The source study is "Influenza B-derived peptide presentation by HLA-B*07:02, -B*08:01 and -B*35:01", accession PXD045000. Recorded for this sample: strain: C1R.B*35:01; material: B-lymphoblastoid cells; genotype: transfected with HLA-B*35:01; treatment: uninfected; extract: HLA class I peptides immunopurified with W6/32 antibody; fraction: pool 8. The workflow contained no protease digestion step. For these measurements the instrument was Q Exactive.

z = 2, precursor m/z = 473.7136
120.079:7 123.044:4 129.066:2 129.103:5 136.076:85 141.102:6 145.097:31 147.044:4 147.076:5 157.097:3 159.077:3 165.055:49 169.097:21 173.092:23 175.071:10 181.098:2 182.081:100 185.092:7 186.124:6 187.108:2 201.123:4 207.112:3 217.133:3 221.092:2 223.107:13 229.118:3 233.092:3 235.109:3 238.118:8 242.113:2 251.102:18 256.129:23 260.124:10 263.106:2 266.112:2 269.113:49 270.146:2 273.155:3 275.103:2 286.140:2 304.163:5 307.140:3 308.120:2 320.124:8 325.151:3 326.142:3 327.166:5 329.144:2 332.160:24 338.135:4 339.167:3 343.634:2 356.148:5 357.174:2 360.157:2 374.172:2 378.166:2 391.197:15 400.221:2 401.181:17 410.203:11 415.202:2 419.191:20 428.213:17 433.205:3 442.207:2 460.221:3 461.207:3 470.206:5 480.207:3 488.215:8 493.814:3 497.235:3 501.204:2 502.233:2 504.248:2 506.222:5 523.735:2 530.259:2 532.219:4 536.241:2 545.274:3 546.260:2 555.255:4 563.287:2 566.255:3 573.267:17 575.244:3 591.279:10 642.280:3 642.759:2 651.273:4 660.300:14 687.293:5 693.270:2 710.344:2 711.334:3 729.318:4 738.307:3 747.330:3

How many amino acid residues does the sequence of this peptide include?
The peptide has 9 residues.

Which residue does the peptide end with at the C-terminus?
It is tyrosine (Y).

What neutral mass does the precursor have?
945.413 Da, found by subtracting 1.00728 from the m/z and multiplying the difference by 2.

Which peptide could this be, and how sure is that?
TASPAYSSY [0.99]

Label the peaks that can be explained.
136.076: imm. Y; 141.102: int(PA-CO); 145.097: a_2+; 147.076: int(SS-CO); 157.097: int(SP-CO); 159.077: int(AS); 169.097: int(PA); 173.092: b_2+; 175.071: int(SS); 182.081: y_1+; 185.092: int(SP); 207.112: int(AY-CO); 235.109: int(AY); 238.118: int(ASP-H2O); 242.113: b_3-H2O+; 251.102: y_2-H2O+; 256.129: int(ASP); 260.124: b_3+; 269.113: y_2+; 327.166: int(ASPA); 332.160: int(PAY); 338.135: y_3-H2O+; 339.167: b_4-H2O+; 356.148: y_3+; 357.174: b_4+; 400.221: a_5+; 410.203: b_5-H2O+; 419.191: int(SPAY); 428.213: b_5+; 506.222: int(PAYSS); 573.267: b_6-H2O+; 591.279: b_6+; 660.300: b_7-H2O+; 687.293: y_6+; 747.330: b_8-H2O+

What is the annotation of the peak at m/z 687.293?
The ion y_6+ gives the peak at m/z 687.293; it corresponds to the last 6 residues (PAYSSY), charge 1+.

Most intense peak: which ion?
The identity of the m/z 182.081 peak is y_1+: the last residue (Y), charge 1+.

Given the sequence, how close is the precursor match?
By calculation the m/z is 473.7113, which means an error of +4.9 ppm.